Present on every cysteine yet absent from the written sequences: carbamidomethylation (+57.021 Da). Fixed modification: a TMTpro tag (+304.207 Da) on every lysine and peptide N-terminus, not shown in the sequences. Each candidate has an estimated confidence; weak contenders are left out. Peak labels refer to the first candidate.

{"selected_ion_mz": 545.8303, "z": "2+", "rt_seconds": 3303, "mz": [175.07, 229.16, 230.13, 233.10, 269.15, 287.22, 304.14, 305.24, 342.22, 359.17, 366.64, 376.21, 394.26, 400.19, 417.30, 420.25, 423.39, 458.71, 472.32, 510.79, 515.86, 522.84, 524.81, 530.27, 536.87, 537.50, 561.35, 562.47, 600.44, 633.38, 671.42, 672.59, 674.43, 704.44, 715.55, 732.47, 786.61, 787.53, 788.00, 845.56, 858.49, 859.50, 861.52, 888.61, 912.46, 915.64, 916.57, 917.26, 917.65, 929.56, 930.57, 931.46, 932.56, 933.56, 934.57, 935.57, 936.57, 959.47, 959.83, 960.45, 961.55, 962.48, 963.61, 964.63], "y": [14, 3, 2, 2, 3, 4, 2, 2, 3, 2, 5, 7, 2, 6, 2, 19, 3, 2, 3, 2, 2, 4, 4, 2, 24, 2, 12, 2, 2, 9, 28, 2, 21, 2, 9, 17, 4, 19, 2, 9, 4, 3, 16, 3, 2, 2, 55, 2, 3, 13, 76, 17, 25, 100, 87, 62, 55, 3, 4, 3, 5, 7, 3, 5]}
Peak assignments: y1 at 175.07 | y2-NH3 at 229.16 | y3-NH3 at 342.22 | b1 at 420.25 | prec-H2O 2+ at 536.87 | b4 at 633.38 | y7 at 671.42 | y7 isotope at 672.59 | b5 at 732.47 | b6 at 845.56 | a7 at 888.61 | b7 at 916.57
Best match: DAAAVLAR
Probability correct: 0.90
Mods: only the fixed ones
Molecular formula: C41[13C]7H84N12[15N]2O14
Precursor mass error: -0.6 ppm
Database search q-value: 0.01
Measured neutral mass: 1089.646 Da
Residues the ladder does not order: none

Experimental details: In terms of species, the sample is from Streptomyces formicae. Experimental condition: material: whole-cell biomass; medium: SFM agar; time: 5 days growth. The digestion used trypsin. Fragmentation was carried out by CID, with Orbitrap Eclipse as the instrument. Fragment tolerance: 0.5 m/z.